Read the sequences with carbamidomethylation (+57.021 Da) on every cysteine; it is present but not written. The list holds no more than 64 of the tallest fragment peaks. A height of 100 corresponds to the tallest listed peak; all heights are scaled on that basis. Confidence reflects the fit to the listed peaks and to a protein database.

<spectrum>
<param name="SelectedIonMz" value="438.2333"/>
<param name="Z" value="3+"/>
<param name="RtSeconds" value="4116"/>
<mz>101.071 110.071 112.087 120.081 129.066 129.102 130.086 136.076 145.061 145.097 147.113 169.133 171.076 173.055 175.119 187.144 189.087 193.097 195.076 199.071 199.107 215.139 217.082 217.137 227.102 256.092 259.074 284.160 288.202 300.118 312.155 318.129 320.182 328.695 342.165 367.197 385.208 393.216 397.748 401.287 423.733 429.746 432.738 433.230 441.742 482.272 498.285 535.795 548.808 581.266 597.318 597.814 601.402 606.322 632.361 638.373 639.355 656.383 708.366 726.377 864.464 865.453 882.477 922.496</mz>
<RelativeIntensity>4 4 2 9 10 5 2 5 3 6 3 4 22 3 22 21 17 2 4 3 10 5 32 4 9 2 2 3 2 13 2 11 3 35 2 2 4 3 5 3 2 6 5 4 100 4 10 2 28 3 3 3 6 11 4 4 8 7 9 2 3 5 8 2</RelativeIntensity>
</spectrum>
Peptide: TDTIPEPLRDR
ID confidence: 99%
Modified residues: none
Chemical formula: C55H93N17O20
Theoretical neutral mass: 1311.6783 Da
Precursor mass error: -0.2 ppm
Matched intensity: 73%
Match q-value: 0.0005
Peptide ends: one end was not made by the enzyme
Order not fixed by the main ion series: P7-D10
Fragment ions:
112.087,R-NH3 immonium
175.119,y1
187.144,internal-TI-CO
189.087,a2
199.071,b2-H2O
199.107,internal-PE-CO
215.139,internal-TI
217.082,b2
227.102,internal-PE
300.118,b3-H2O
318.129,b3
320.182,y5-NH3(2+)
328.695,y5(2+)
393.216,y6(2+)
432.738,y7-H2O(2+)
433.230,y7-NH3(2+)
441.742,y7(2+)
482.272,internal-PLRD
498.285,y8(2+)
548.808,y9(2+)
597.318,y10-H2O(2+)
597.814,y10-NH3(2+)
606.322,y10(2+)
638.373,y5-H2O
639.355,y5-NH3
656.383,y5
708.366,internal-PEPLRD
864.464,y7-H2O
865.453,y7-NH3
882.477,y7

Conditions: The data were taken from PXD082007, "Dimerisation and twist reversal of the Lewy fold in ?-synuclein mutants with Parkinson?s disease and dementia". Species of origin: Homo sapiens. The sample: material: brain; extract: sarkosyl-insoluble fraction; clinical group: Parkinson's disease; method: label-free LC-MS/MS, Q Exactive Plus. Digestion was done with trypsin. Precursor fragmentation: HCD.